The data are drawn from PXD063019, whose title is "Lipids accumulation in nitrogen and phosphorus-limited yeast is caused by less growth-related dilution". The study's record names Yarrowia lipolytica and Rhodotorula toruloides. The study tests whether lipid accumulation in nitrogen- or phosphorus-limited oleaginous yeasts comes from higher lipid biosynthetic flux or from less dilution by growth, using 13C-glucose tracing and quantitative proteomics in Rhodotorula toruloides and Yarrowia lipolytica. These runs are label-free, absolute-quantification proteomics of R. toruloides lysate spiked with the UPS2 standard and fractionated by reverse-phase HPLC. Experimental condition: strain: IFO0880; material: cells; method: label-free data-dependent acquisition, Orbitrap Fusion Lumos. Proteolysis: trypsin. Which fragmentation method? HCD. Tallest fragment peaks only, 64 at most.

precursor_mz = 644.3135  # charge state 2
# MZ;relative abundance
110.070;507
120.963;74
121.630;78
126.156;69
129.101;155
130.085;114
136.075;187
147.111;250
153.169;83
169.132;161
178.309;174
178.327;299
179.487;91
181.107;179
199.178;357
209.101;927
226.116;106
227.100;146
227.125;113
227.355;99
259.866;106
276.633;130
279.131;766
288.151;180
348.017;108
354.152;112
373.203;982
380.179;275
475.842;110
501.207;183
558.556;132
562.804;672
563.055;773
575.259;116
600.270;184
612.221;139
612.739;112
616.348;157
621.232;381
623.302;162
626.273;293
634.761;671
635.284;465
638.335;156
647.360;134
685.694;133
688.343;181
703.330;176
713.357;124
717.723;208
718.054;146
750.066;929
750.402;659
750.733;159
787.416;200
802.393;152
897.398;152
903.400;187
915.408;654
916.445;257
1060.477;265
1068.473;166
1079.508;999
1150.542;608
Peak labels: 110.070 imm H, 129.101 y1-18, 130.085 y1-17, 136.075 imm Y, 147.111 y1, 181.107 a2, 209.101 b2, 227.100 internal PE, 279.131 y5-18^2, 354.152 b3-18, 373.203 y3, 501.207 b4, 575.259 y5, 600.270 b5, 688.343 y6, 713.357 b6, 787.416 y7, 897.398 b8-18, 915.408 b8, 916.445 y8, 1079.508 y9, 1150.542 y10
Candidates, best first:
1. HAYEVLSDPEK, probability 99%
Mods: none
Precursor mass error: -1.4 ppm
Backbone bonds with an ion: 8 of 10
Order taken from the database: S7-D8, P9-E10